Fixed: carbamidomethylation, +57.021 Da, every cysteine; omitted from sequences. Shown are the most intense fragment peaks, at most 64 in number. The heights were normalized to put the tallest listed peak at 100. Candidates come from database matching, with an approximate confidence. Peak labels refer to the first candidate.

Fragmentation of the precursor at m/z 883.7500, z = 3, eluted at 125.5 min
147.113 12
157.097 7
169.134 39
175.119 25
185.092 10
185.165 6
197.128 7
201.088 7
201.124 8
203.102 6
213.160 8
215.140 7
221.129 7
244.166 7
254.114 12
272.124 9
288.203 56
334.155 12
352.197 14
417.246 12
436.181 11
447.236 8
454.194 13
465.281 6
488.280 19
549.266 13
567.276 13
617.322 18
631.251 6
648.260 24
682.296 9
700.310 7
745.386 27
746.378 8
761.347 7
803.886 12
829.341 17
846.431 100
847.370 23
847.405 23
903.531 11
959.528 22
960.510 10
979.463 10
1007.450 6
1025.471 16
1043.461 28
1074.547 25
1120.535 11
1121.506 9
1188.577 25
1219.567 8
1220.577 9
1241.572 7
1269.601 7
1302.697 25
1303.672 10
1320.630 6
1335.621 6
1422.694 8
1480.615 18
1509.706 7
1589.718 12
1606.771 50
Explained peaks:
157.097 → internal-PS-CO
169.134 → internal-PV-CO
175.119 → y1
185.092 → internal-PS
197.128 → internal-PV
201.088 → internal-EA
215.140 → internal-TL
254.114 → internal-PSS-H2O
272.124 → internal-PSS
288.203 → y2
417.246 → y3
436.181 → internal-SSFN
454.194 → b5-H2O
488.280 → y4
567.276 → b6-H2O
617.322 → y5
648.260 → internal-PSSFND
682.296 → b7-H2O
700.310 → b7
745.386 → y6
803.886 → y14^2+
829.341 → b8-H2O
846.431 → y7
959.528 → y8
1025.471 → b10-H2O
1043.461 → b10
1074.547 → y9
1188.577 → y10
1422.694 → y12
1509.706 → y13
1589.718 → y14-NH3
1606.771 → y14
Possible identities:
#1 ESGPTLDM[Oxidation]PVPSSFNDITQEAELR (99%)
Explained intensity: 67%
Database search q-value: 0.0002
Organism: Rattus norvegicus
Neutral mass: 2648.228 Da
Order not shown by the fragments: E1-D7, M8-V10, S13-F14

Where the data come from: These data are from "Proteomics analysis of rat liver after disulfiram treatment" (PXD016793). The analysed material came from Rattus norvegicus. Experimental condition: strain: Sprague-Dawley; material: liver; treatment: none (standard diet alone); dose: 0 mg/kg body weight; medium: standard diet; time: 12 weeks. Cleavage enzyme: trypsin. The instrument was Q Exactive, and the fragmentation method was HCD.